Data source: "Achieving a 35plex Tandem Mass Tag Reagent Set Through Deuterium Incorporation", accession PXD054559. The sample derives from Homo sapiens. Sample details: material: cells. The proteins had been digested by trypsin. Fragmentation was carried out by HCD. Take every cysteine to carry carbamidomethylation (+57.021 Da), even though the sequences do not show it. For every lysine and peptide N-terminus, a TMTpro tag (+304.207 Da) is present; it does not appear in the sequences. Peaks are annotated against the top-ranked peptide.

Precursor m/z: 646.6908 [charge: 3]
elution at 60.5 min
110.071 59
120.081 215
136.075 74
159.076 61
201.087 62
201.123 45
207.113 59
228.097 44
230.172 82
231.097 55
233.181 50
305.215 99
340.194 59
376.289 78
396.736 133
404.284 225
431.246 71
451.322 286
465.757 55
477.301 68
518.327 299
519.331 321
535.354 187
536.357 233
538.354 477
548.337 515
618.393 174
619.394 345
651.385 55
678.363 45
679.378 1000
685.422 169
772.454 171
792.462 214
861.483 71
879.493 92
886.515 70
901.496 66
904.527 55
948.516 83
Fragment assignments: y1 +K 451.322, y2 +S 538.354, y3 +F 685.422, y4 +S 772.454, y5 +E 901.496, b2 +TA 477.301, b3 +A 548.337, b4 +M 679.378, b5 +L 792.462, b6 +S 879.493, b6-18 861.483, b7-18 948.516, a4 651.385, int. SA 159.076, int. AE 201.087, int. LS 201.123, imm F 120.081, intact tag 305.215
Possible peptides:
* TAAMLSSAESFSK, 99%
Calculated mass: 1937.0425 Da
Precursor error: +4.2 ppm
Bonds covered: 10 of 12
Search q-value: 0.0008
From protein: Syntaxin-binding protein 5 (STXBP5, Q5T5C0)
Protein positions: 1122-1134
Protein's organism: Homo sapiens
Observed mass: 1937.051 Da
Order taken from the database: T1-A2, S7-A8